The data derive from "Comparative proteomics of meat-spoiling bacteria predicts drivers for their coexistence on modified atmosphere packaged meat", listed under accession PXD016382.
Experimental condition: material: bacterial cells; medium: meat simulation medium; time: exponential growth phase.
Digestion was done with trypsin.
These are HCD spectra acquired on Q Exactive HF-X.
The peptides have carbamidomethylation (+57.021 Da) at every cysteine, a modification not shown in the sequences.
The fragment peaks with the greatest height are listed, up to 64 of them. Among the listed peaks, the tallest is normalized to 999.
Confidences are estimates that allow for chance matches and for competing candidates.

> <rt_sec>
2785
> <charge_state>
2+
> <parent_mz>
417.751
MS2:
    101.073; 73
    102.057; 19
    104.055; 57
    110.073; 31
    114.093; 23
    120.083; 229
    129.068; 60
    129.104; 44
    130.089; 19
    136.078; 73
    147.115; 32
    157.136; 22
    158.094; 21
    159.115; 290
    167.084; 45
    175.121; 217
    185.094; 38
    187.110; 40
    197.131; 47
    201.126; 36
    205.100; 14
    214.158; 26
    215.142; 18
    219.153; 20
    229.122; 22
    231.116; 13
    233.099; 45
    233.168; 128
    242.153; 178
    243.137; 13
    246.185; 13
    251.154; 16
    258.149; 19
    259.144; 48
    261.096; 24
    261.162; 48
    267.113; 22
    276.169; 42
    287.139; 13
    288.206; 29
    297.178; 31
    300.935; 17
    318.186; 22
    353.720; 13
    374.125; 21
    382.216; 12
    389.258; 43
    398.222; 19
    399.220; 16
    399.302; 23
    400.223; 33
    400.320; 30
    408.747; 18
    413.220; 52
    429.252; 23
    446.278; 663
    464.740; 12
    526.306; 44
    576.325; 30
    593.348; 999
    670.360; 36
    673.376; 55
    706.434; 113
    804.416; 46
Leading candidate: GAIFGLTR (confidence 70%); GAIFGITR (confidence 30%)
These differ only by I and L, which have the same mass.
Annotated peaks (top candidate): 175.121 -> y1, 276.169 -> y2, 389.258 -> y3, 446.278 -> y4, 593.348 -> y5, 297.178 -> y5^2+, 706.434 -> y6, 353.720 -> y6^2+, 129.068 -> b2, 242.153 -> b3, 158.094 -> y1-NH3, 259.144 -> y2-NH3, 429.252 -> y4-NH3, 576.325 -> y5-NH3, 101.073 -> a2, 214.158 -> a3, 408.747 -> precursor-H2O^2+, 197.131 -> internal LT-H2O, 205.100 -> internal FG, 215.142 -> internal LT, 233.168 -> internal IF-CO, 261.162 -> internal IF, 318.186 -> internal IFG, 120.083 -> immonium F